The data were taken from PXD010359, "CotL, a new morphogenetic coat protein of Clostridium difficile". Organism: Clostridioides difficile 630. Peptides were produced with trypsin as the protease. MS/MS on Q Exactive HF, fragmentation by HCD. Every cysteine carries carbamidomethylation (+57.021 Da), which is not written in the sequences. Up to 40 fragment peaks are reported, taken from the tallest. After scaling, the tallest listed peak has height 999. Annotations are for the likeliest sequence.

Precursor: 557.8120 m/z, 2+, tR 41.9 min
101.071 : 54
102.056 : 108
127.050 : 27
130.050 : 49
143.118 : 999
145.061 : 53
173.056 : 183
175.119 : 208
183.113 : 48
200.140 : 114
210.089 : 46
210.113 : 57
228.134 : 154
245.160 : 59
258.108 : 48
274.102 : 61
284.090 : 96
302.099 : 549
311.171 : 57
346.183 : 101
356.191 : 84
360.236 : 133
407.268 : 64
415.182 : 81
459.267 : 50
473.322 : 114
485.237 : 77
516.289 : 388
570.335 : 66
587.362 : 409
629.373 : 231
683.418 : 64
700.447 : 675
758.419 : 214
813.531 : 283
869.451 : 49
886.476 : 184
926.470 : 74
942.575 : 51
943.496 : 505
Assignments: 175.119 (y1), 360.236 (y3), 473.322 (y4), 587.362 (y5), 700.447 (y6), 813.531 (y7), 407.268 (y7^2), 942.575 (y8), 173.056 (b2), 302.099 (b3), 415.182 (b4), 570.335 (y5-NH3), 683.418 (y6-NH3), 284.090 (b3-H2O), 145.061 (a2), 274.102 (a3), 200.140 (int LN-CO), 228.134 (int LN), 102.056 (immonium E)
Possible identities: {"DGEILNIGKR": "99%"}
Molecular formula: C47H83N15O16
Monoisotopic mass: 1113.6142 Da
Intensity explained: 50%
Cleavages seen: 7 of 9
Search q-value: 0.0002
Protein match: Anaerobic nitric oxide reductase flavorubredoxin (FlRd) (FlavoRb) (norV, Q18B19)
Species: Clostridioides difficile
Measured neutral mass: 1113.609 Da